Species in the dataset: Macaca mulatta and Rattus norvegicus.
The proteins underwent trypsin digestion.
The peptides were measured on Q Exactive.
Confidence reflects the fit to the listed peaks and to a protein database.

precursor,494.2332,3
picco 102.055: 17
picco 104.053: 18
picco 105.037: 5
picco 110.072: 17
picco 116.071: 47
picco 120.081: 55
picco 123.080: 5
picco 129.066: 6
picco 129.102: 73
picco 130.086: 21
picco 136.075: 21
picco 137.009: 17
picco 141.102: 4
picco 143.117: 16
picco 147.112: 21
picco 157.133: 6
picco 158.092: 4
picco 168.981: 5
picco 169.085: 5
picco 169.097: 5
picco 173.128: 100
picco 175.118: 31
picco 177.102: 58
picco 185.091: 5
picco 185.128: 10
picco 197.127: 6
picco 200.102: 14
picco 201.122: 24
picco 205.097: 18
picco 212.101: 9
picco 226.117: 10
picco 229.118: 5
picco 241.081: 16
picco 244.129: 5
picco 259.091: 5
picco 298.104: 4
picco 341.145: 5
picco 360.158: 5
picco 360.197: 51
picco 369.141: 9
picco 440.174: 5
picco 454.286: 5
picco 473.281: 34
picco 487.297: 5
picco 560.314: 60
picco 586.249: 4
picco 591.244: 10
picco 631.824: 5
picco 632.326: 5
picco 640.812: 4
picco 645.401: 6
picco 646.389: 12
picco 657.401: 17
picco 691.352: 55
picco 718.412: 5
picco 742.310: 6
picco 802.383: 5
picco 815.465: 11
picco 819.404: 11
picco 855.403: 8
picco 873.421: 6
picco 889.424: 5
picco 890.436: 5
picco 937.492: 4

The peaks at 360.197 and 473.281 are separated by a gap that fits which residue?
Here the gap is 113.084, a match for leucine or isoleucine (L/I) with its residue mass of 113.084.

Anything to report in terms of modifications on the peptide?
No modification to report.

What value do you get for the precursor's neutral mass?
A neutral mass of 1479.678 Da follows from (m/z − 1.00728) × 3.

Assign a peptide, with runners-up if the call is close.
GFEEGAAQMSLGQR
ID confidence: confident, 99%

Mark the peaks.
{"175.118": "y1", "360.197": "y3", "473.281": "y4", "560.314": "y5", "691.352": "y6", "819.404": "y7", "890.436": "y8", "205.097": "b2", "591.244": "b6", "158.092": "y1-17", "802.383": "y7-17", "873.421": "y8-17", "177.102": "a2", "129.066": "internal-GA", "173.128": "internal-SL-28", "200.102": "internal-AQ", "201.122": "internal-SL", "241.081": "internal-EE-18", "259.091": "internal-EE", "102.055": "immonium E", "104.053": "immonium M", "120.081": "immonium F"}

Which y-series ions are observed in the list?
y1, y3, y4, y5, y6, y7 and y8.

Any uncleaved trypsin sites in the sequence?
It has none.

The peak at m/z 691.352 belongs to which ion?
You are looking at y6 at m/z 691.352, which corresponds to the last 6 residues (MSLGQR), charge 1+.